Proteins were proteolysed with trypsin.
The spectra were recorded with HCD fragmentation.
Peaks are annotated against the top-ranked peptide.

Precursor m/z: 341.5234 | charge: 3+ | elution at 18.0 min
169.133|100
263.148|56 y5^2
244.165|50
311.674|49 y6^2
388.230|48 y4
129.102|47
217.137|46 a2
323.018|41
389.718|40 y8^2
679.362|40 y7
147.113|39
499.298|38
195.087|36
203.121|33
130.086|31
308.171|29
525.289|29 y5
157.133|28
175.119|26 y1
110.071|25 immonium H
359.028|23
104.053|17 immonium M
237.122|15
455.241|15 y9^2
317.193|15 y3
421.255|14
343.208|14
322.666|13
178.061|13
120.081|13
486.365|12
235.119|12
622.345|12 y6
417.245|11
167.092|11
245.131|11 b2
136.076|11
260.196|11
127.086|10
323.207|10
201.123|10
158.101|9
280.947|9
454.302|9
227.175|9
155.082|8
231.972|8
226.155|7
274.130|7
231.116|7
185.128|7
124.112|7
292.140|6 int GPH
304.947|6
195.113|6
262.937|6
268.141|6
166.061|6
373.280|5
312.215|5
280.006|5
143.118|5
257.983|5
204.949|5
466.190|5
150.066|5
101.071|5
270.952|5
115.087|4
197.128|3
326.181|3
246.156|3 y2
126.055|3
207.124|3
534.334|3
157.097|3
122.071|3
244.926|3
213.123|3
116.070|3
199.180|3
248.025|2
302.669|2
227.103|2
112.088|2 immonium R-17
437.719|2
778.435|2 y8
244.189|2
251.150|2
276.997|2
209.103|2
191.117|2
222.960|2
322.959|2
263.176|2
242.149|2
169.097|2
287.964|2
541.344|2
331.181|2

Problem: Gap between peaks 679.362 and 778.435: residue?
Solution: The interval measures 99.073 and matches valine (V), residue mass 99.068.

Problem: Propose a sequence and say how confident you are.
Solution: LMVGPHAAAR (prob. 99%)

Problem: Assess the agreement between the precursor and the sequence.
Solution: That is an error of -0.7 ppm, since the calculated m/z is 341.5236.

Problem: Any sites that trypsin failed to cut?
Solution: No, none.

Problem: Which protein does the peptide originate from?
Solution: Cancer/testis antigen 47A (CT47A1, Q5JQC4), residues 150 to 159.